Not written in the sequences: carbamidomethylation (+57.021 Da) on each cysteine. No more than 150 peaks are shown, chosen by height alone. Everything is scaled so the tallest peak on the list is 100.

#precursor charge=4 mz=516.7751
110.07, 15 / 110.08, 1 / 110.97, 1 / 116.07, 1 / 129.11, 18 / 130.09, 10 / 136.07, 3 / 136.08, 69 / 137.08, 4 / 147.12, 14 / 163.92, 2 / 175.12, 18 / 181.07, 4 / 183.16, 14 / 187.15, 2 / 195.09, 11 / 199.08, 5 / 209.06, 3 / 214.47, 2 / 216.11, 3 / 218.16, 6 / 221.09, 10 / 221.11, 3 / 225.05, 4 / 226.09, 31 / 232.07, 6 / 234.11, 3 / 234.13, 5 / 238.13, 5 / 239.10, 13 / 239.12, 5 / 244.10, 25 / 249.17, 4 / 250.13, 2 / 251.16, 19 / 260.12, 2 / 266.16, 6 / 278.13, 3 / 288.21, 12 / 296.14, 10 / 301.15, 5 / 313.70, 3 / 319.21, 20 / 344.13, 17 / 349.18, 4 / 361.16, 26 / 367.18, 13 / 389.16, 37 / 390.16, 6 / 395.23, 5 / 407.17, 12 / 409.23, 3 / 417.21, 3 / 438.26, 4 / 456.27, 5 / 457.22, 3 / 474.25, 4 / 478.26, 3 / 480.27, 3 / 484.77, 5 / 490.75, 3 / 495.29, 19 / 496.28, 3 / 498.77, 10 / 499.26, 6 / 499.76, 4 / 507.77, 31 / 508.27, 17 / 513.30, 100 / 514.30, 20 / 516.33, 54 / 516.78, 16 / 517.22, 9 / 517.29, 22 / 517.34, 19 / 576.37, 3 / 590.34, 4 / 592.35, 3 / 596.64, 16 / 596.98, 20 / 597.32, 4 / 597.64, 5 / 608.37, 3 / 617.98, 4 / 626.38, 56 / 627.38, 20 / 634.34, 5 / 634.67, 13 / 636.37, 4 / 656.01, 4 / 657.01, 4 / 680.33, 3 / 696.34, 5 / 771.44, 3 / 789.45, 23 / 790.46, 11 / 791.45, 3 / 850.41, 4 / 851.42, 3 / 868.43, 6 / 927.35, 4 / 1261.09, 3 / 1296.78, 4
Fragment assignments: b9-18(2+) (507.77) | b9-18(2+) isotope (508.27) | y16(3+) (617.98)
Candidate: VLMKMKETAENYLGHTAK
How sure: 60%
Precursor neutral mass: 2063.071 Da

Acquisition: Taxonomy: Homo sapiens. Fragmentation = HCD.